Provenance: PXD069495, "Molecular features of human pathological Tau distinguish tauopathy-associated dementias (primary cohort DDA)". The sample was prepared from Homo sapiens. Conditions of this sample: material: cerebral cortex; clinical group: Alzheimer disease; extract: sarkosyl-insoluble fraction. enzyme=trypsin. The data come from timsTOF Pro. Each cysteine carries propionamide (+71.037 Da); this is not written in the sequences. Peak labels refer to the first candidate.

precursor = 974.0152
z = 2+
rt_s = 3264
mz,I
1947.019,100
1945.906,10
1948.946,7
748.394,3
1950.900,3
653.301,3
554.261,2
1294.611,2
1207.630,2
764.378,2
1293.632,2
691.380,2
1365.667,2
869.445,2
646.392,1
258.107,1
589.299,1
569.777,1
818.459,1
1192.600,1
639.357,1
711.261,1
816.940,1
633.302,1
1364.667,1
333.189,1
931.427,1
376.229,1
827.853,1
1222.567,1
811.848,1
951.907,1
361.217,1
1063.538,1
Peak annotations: y6 = 646.392, y11 = 1207.630, y15 2+ = 816.940, b6 = 639.357, b8 +TE = 869.445
Call: ANEPVKTETMTVSSLAIR (0.90)
PTMs: none; Elemental formula: C82H143N23O29S; Calculated monoisotopic mass: 1946.0143 Da; Precursor mass error: +0.8 ppm; Species: Homo sapiens; Neutral mass: 1946.016 Da